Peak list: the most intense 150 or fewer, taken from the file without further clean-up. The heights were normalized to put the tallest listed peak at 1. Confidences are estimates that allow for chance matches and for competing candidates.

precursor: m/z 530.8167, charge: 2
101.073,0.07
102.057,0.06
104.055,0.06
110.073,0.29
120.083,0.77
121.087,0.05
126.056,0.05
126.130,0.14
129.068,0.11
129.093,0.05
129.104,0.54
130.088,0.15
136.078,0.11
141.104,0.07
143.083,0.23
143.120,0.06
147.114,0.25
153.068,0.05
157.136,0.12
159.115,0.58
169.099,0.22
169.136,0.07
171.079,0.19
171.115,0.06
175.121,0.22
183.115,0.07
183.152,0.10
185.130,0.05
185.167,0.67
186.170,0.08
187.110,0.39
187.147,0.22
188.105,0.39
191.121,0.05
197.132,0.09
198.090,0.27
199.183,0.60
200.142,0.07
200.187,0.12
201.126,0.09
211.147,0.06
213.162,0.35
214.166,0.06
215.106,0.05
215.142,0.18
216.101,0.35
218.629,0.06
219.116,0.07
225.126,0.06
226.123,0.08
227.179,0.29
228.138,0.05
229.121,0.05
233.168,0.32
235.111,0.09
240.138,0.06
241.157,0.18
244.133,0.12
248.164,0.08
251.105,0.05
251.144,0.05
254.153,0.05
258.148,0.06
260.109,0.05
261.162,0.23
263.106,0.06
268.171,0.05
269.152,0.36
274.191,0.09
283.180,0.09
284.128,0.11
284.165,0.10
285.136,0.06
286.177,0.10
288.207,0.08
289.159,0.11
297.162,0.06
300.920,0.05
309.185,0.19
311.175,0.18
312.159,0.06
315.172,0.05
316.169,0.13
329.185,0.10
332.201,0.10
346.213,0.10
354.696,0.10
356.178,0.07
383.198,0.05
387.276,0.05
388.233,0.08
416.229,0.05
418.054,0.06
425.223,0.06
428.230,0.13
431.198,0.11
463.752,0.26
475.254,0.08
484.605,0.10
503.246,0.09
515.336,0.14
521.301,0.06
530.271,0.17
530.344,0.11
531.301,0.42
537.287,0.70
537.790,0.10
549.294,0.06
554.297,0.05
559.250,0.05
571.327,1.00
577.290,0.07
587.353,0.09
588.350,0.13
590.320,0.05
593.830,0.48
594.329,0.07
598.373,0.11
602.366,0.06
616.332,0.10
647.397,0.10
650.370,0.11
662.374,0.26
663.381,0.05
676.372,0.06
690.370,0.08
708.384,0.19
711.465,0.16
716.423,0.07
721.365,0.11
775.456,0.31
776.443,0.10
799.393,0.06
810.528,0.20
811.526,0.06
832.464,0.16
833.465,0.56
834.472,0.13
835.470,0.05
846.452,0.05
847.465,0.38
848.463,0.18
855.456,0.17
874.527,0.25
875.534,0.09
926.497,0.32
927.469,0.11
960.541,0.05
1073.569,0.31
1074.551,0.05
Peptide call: SVVLM(ox)QLVR 0.90
Calculated mass: 1059.6111 Da | Error: +7.3 ppm | Bond coverage: 7 of 8 | Observed mass: 1059.619 Da | Stretches of unproven order: S1-V2
Peak assignments: 101.07 [imm(Q)] | 104.06 [imm(M)] | 159.12 [a(2)] | 169.10 [b(2)-H2O] | 175.12 [y(1)] | 187.11 [b(2)] | 268.17 [b(3)-H2O] | 274.19 [y(2)] | 286.18 [b(3)] | 387.28 [y(3)] | 388.23 [y(6)²⁺] | 515.34 [y(4)] | 598.37 [y(5)-CH4SO] | 662.37 [y(5)] | 663.38 [y(5) 13C] | 775.46 [y(6)] | 810.53 [y(7)-CH4SO] | 811.53 [y(7)-CH4SO 13C] | 874.53 [y(7)] | 875.53 [y(7) 13C]

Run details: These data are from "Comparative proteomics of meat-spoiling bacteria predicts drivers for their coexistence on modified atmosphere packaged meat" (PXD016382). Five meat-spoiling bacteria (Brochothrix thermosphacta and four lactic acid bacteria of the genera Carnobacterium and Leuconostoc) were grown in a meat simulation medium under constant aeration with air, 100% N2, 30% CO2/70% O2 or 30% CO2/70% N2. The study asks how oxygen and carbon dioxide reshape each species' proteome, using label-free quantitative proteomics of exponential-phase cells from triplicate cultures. Conditions of this sample: material: bacterial cells; medium: meat simulation medium; time: exponential growth phase. Digestion of the proteins employed trypsin. Which instrument and fragmentation? Q Exactive HF-X and HCD.